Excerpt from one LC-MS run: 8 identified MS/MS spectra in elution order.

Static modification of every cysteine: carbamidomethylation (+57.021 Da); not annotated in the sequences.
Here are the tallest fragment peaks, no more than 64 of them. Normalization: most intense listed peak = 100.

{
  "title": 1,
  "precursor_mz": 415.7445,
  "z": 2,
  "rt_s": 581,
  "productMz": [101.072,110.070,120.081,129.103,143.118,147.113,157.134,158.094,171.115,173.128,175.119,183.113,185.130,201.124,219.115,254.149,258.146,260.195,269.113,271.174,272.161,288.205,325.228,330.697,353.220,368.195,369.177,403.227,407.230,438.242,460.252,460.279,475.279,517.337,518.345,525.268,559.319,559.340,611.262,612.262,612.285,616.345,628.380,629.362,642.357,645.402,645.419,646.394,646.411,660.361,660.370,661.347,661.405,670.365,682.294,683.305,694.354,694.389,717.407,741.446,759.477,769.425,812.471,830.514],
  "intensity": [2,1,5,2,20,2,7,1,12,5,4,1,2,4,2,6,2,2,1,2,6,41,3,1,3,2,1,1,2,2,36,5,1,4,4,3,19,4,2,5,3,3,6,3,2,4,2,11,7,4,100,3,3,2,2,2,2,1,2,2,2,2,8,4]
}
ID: AVTVGDLR
ID confidence: firm
Next best: -
Elemental formula: C35H63N11O12 | Monoisotopic mass: 829.4658 Da | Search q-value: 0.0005 | Precursor neutral mass: 829.474 Da
Labelled peaks: y1 (175.119), y2 (288.205), y3 (403.227), y4 (460.252), y5 (559.319), y6 (660.370), b2 (171.115), b3 (272.161), y1-NH3 (158.094), y2-NH3 (271.174), y6-H2O (642.357), b3-H2O (254.149), b4-H2O (353.220), b6-H2O (525.268), a2 (143.118), prec-NH3++ (407.230), internal-VT-CO (173.128), internal-VT-H2O (183.113), internal-VT (201.124), internal-TVG (258.146)

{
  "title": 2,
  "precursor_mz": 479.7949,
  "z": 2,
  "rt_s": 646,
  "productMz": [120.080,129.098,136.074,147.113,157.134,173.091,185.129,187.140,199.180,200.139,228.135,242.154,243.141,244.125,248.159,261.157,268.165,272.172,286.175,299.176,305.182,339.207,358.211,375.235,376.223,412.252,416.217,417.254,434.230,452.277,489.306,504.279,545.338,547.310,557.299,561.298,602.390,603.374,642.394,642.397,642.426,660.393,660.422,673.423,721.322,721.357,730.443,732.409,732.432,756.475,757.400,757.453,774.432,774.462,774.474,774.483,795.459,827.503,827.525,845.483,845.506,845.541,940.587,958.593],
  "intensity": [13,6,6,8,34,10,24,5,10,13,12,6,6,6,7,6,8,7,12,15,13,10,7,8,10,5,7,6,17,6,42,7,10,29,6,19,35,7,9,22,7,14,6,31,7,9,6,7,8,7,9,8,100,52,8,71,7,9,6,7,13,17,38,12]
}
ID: LATAILQTK
ID confidence: good
Next best: -
Elemental formula: C43H79N11O13 | Monoisotopic mass: 957.5859 Da | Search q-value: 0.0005 | Precursor neutral mass: 957.575 Da
Labelled peaks: y1 (147.113), y2 (248.159), y3 (376.223), y4 (489.306), y5 (602.390), y6 (673.423), y7 (774.474), y8 (845.506), b2 (185.129), b3 (286.175), y3-H2O (358.211), y7-H2O (756.475), y7-NH3 (757.453), y8-H2O (827.503), b3-H2O (268.165), b4-H2O (339.207), b8-NH3 (795.459), a2 (157.134), prec (958.593)

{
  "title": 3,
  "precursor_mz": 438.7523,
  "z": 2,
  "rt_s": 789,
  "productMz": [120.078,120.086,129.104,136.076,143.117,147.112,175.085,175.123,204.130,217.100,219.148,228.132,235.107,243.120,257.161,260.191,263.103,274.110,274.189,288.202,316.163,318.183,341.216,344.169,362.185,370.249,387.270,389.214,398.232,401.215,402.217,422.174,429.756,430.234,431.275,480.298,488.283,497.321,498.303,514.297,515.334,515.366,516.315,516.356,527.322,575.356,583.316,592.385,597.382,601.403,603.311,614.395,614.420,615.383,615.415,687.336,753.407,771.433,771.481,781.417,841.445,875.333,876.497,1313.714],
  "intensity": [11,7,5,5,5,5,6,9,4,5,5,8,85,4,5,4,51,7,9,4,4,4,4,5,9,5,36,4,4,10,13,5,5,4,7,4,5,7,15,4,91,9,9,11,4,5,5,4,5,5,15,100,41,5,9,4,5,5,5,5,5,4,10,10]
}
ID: DFVQLVR
ID confidence: good
Next best: -
Elemental formula: C40H65N11O11 | Monoisotopic mass: 875.4865 Da | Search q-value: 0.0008 | Precursor neutral mass: 875.490 Da
Labelled peaks: y2 (274.189), y3 (387.270), y4 (515.334), y5 (614.395), b2 (263.103), b5 (603.311), y2-NH3 (257.161), y3-NH3 (370.249), y4-H2O (497.321), y4-NH3 (498.303), y5-NH3 (597.382), a2 (235.107), prec-NH3++ (430.234), prec (876.497), internal-VQL (341.216), internal-FVQL (488.283)

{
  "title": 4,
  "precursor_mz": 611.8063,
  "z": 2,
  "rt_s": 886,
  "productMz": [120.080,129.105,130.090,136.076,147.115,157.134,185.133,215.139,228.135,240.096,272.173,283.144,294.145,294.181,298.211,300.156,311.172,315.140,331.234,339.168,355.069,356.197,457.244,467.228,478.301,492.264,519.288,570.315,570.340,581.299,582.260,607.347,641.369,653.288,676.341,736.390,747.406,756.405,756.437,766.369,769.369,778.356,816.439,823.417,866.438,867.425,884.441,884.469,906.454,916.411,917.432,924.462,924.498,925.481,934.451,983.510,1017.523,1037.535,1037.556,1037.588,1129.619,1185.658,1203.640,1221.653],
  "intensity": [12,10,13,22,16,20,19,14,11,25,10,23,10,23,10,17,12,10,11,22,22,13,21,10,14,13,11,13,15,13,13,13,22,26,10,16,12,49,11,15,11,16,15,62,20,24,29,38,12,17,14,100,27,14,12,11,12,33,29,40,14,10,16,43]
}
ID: [-17.0265]-QQVQDALYFK
ID confidence: firm
Next best: -
Elemental formula: C57H83N13O17 | Monoisotopic mass: 1221.6030 Da | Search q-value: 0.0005 | Precursor neutral mass: 1221.598 Da
Labelled peaks: y1 (147.115), y2 (294.181), y3 (457.244), y5 (641.369), y6 (756.405), y7 (884.441), y8 (983.510), y8++ (492.264), b2 (240.096), b3 (339.168), b4 (467.228), b5 (582.260), b6 (653.288), b7 (766.369), y7-H2O (866.438), y7-NH3 (867.425), a3 (311.172), internal-DAL (300.156), imm(F) (120.080), imm(Y) (136.076)

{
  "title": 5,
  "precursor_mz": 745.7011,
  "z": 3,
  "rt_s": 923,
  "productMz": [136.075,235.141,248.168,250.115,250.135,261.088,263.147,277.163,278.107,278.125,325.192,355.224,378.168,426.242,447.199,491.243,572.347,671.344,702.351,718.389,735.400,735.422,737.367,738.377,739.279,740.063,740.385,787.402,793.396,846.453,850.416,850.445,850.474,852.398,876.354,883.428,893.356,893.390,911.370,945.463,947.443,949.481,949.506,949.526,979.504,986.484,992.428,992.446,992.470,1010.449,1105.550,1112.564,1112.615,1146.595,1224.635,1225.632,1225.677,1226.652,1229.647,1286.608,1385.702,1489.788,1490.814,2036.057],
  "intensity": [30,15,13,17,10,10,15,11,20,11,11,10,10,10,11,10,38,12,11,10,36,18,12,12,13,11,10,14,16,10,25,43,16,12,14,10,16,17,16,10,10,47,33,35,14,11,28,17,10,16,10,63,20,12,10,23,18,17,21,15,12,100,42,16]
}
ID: NYESSGTATVLYVDYPNITK
ID confidence: good
Next best: -
Elemental formula: C100H151N23O35 | Monoisotopic mass: 2234.0743 Da | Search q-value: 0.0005 | Precursor neutral mass: 2234.081 Da
Labelled peaks: y5 (572.347), y6 (735.400), y7 (850.445), y8 (949.506), y9 (1112.564), y10 (1225.632), y18++ (979.504), b7 (739.279), b9 (911.370), b10 (1010.449), b12 (1286.608), y6-NH3 (718.389), y13-NH3++ (740.385), b2-NH3 (261.088), b9-H2O (893.356), b10-H2O (992.428), a2 (250.115), internal-PNI (325.192), internal-YVD (378.168), imm(Y) (136.075)

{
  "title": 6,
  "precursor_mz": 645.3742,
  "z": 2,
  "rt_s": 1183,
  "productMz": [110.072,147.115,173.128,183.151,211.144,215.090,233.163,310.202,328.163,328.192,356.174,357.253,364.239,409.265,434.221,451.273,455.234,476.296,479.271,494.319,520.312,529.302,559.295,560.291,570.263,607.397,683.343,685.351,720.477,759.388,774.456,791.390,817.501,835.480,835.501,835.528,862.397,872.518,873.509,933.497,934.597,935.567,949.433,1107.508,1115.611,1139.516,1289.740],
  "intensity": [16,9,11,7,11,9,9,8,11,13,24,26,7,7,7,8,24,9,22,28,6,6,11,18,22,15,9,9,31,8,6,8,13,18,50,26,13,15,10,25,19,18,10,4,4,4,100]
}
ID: [-17.0265]-QMIVDILHPLK
ID confidence: firm
Next best: -
Elemental formula: C60H100N14O15S | Monoisotopic mass: 1288.7213 Da | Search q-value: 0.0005 | Precursor neutral mass: 1288.734 Da
Labelled peaks: y1 (147.115), y3 (357.253), y4 (494.319), y5 (607.397), y6 (720.477), y7 (835.501), y8 (934.597), b3 (356.174), b4 (455.234), b5 (570.263), b6 (683.343), b8 (933.497), y7-H2O (817.501), a2 (215.090), a3 (328.163), prec (1289.740), internal-ILH (364.239), imm(H) (110.072)

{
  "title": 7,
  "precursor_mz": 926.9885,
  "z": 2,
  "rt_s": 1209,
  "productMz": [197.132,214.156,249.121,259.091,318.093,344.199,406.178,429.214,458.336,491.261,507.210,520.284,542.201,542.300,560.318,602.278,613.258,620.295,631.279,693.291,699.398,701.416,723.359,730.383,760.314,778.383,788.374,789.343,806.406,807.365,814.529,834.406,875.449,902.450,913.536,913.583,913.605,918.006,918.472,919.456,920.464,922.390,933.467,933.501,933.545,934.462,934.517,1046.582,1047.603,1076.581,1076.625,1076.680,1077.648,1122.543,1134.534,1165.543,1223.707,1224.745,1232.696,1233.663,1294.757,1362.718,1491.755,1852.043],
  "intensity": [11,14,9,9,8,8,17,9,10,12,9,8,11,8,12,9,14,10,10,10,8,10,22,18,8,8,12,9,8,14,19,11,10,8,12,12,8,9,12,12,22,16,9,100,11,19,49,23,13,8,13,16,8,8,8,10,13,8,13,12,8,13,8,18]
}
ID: QISDDAFYVINEVVIK
ID confidence: good
Next best: -
Elemental formula: C85H133N19O27 | Monoisotopic mass: 1851.9618 Da | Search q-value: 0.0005 | Precursor neutral mass: 1851.962 Da
Labelled peaks: y4 (458.336), y6 (701.416), y8 (913.583), y9 (1076.625), y10 (1223.707), y11 (1294.757), y14++ (806.406), b5-NH3 (542.201), b6-NH3 (613.258), b7-NH3 (760.314), b8-H2O (922.390), b10-H2O (1134.534), a2 (214.156), prec-NH3++ (918.472)

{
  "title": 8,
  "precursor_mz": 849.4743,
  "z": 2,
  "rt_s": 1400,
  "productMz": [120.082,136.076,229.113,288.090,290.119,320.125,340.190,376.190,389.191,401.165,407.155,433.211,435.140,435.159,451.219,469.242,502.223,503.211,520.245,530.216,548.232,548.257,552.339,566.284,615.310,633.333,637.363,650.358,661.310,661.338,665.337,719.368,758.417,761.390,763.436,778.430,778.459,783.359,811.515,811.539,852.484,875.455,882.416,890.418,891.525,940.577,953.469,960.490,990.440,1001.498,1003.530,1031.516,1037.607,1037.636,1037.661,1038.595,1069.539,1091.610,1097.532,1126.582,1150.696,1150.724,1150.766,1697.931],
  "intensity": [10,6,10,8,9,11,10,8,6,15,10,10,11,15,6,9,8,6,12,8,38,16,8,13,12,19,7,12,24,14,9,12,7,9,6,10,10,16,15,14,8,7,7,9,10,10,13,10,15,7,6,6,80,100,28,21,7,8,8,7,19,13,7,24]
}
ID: IDGDFLPEPLEVLLK
ID confidence: good
Next best: -
Elemental formula: C80H128N16O24 | Monoisotopic mass: 1696.9287 Da | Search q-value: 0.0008 | Precursor neutral mass: 1696.934 Da
Labelled peaks: y7 (811.539), y8 (940.577), y9 (1037.636), y10 (1150.696), b4 (401.165), b5 (548.232), b6 (661.310), b10 (1097.532), b5-H2O (530.216), prec (1697.931), internal-GDF (320.125), internal-PLEVL (552.339), internal-PEPLE (566.284), imm(F) (120.082)

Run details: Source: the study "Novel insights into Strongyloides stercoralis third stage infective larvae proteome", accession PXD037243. Organism(s): Strongyloides stercoralis. The study characterises the proteome of Strongyloides stercoralis infective third-stage larvae (iL3) cultured from the stool of an infected person. Identified proteins were annotated by GO and InterPro terms and screened for low homology and predicted B-cell epitopes to propose serodiagnostic candidates. There is no comparison between conditions. Sample conditions: material: infective third-stage larvae (iL3); time: 3 days agar plate culture; extract: RapiGest SF in TEAB lysate, tryptic digest. The proteins underwent trypsin digestion. The instrument in this experiment was TripleTOF 5600.